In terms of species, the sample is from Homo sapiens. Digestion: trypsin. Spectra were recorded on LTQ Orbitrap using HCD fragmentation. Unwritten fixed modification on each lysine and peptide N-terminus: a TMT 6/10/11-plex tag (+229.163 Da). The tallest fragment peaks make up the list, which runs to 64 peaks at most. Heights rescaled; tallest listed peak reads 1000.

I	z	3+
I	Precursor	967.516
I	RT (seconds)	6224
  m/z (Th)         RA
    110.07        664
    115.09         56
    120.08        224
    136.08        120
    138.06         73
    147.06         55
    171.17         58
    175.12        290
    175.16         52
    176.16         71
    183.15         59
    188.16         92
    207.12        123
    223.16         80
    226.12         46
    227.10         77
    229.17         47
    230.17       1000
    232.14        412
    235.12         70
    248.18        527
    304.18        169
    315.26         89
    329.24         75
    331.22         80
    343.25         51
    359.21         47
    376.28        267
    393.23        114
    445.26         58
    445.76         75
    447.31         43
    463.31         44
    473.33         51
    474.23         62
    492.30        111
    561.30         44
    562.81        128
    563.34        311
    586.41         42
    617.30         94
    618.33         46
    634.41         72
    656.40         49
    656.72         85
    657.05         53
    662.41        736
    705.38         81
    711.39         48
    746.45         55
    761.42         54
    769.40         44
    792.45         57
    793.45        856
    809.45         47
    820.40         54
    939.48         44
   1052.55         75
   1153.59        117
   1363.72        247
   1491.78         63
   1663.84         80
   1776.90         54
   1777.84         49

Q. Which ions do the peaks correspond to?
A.
y1	175.12
y2	232.14
y5	561.30
y7	761.42
y11	1153.59
y13	1363.72
y14	1491.78
y16	1663.84
y17	1776.90
b1	393.23
b2	492.30
b3	563.34
b4	662.41
b5	793.45
b8^2	562.81
b11^2	705.38
b12^2	769.40
a4	634.41
PH-CO internal	207.12
QP internal	226.12
PH internal	235.12
PPHI internal	445.26
PPHIGD internal	617.30
imm(H)	110.07
imm(Y)	136.08
cleaved tag	230.17

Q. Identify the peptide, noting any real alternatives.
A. {"YVAVMPPHIGDQPLTGAYTVTLDGR": "confident, 99%"}